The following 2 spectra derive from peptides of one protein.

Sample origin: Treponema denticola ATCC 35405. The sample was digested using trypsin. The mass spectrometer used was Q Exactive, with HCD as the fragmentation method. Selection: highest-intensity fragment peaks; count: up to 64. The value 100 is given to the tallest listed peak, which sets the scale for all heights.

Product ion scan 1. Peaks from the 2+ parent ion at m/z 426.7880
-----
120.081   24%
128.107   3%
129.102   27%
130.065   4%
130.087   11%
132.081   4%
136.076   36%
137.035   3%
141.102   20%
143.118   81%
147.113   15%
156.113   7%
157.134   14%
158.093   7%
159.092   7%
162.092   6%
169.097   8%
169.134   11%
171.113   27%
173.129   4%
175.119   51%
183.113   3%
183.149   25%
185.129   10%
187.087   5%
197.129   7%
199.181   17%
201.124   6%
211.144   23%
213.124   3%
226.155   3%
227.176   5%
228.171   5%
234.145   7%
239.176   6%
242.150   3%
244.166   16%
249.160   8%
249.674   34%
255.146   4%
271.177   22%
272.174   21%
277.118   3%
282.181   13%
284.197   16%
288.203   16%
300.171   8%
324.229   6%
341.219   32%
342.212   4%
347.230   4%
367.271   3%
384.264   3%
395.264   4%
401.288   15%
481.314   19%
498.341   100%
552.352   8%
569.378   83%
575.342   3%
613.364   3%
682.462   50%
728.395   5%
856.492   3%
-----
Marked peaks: 175.119 (y1), 288.203 (y2), 401.288 (y3), 498.341 (y4), 249.674 (y4(2+)), 569.378 (y5), 682.462 (y6), 171.113 (b2), 284.197 (b3), 158.093 (y1-NH3), 271.177 (y2-NH3), 384.264 (y3-NH3), 481.314 (y4-NH3), 552.352 (y5-NH3), 143.118 (a2), 141.102 (int. AP-CO), 157.134 (int. IA-CO), 169.097 (int. AP), 183.149 (int. PI-CO), 185.129 (int. IA), 199.181 (int. LI-CO), 211.144 (int. PI), 227.176 (int. LI), 282.181 (int. IAP), 324.229 (int. PII), 395.264 (int. LIAP)
Top candidate: GLIAPIIR (0.99)

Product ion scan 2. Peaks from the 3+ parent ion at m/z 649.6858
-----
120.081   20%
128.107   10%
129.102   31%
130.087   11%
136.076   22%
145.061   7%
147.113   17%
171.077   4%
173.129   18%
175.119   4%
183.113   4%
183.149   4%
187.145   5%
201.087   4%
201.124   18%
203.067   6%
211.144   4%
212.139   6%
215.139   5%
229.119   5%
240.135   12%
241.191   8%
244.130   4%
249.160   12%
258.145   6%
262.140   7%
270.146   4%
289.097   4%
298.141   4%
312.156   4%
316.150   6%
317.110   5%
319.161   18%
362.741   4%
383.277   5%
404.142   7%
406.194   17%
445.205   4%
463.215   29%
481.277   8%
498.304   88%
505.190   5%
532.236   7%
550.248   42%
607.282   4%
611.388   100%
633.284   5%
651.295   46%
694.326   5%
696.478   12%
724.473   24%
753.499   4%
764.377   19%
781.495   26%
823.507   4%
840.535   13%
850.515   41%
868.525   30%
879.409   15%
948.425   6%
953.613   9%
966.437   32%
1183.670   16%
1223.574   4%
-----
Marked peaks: 147.113 (y1), 262.140 (y2), 319.161 (y3), 406.194 (y4), 463.215 (y5), 550.248 (y6), 651.295 (y7), 764.377 (y8), 879.409 (y9), 966.437 (y10), 1223.574 (y13), 383.277 (b3), 498.304 (b4), 611.388 (b5), 724.473 (b6), 362.741 (b6(2+)), 781.495 (b7), 868.525 (b8), 1183.670 (b11), 129.102 (y1-H2O), 130.087 (y1-NH3), 244.130 (y2-H2O), 445.205 (y5-H2O), 532.236 (y6-H2O), 633.284 (y7-H2O), 948.425 (y10-H2O), 481.277 (b4-NH3), 850.515 (b8-H2O), 696.478 (a6), 753.499 (a7), 840.535 (a8), 145.061 (int. GS), 173.129 (int. SL-CO), 183.113 (int. SL-H2O), 187.145 (int. LT-CO), 201.124 (int. SL), 203.067 (int. SD), 215.139 (int. LT), 229.119 (int. ID), 240.135 (int. IGS-H2O), 258.145 (int. IGS), 298.141 (int. LSD-H2O), 316.150 (int. LSD), 317.110 (int. GSGD)
Top candidate: RLIDLIGSLSDLTSGSGDK (0.99)

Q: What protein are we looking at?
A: Coenzyme F420:L-glutamate ligase-like domain-containing protein (TDE_0120, Q73RG8).

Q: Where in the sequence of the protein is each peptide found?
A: GLIAPIIR (11-18), RLIDLIGSLSDLTSGSGDK (365-383).

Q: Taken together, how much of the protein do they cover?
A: covered=27; length=399 residues; coverage=7%